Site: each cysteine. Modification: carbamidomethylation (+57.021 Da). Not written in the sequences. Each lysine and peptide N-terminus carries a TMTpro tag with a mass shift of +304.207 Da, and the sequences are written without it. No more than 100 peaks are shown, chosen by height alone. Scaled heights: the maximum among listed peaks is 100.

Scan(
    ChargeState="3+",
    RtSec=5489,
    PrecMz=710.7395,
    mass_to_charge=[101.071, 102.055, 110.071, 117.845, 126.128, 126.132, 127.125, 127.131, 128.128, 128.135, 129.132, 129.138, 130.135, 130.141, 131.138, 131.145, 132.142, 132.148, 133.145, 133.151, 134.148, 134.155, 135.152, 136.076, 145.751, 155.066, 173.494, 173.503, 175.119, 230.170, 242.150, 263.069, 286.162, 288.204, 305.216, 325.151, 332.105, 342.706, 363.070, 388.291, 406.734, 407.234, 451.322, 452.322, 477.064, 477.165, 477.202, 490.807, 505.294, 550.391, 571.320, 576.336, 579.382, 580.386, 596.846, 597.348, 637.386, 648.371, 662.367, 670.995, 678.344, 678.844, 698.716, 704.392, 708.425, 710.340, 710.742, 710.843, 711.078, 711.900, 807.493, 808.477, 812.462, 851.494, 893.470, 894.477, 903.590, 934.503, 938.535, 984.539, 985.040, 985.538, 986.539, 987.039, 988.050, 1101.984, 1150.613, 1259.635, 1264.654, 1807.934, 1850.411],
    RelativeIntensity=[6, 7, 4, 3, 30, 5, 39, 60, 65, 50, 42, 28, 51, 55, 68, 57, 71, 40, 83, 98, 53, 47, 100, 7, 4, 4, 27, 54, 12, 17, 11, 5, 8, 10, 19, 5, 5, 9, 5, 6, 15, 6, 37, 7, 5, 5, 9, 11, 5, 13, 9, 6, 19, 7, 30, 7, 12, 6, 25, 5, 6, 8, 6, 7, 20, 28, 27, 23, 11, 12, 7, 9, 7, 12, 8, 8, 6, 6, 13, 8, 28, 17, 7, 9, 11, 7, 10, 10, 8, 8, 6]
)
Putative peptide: EKNPDMVAGEK
Reliability: 0.99
Modified residues: only the fixed ones
Precursor error: -0.3 ppm
Protein's organism: Mus musculus
Order not shown by the fragments: E1-K2, P4-D5, G9-E10
Assignments: 102.055 E immonium; 126.128 reporter; 126.132 reporter; 127.125 reporter; 127.131 reporter; 128.128 reporter; 128.135 reporter; 129.132 reporter; 129.138 reporter; 130.135 reporter; 130.141 reporter; 131.138 reporter; 131.145 reporter; 132.142 reporter; 132.148 reporter; 133.145 reporter; 133.151 reporter; 134.148 reporter; 134.155 reporter; 135.152 reporter; 305.216 whole tag; 451.322 y1; 452.322 y1 13C; 490.807 b3 2+; 596.846 b5 2+; 597.348 b5 2+ 13C; 637.386 y3; 662.367 b6 2+; 708.425 y4; 710.742 precursor 3+; 711.078 precursor 3+ 13C; 807.493 y5; 938.535 y6; 1150.613 y8; 1264.654 y9

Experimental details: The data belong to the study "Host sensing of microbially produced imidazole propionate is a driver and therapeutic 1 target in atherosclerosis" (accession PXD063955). The sample was taken from Mus musculus. enzyme=trypsin. MS2 spectra: HCD, acquired on Orbitrap Fusion.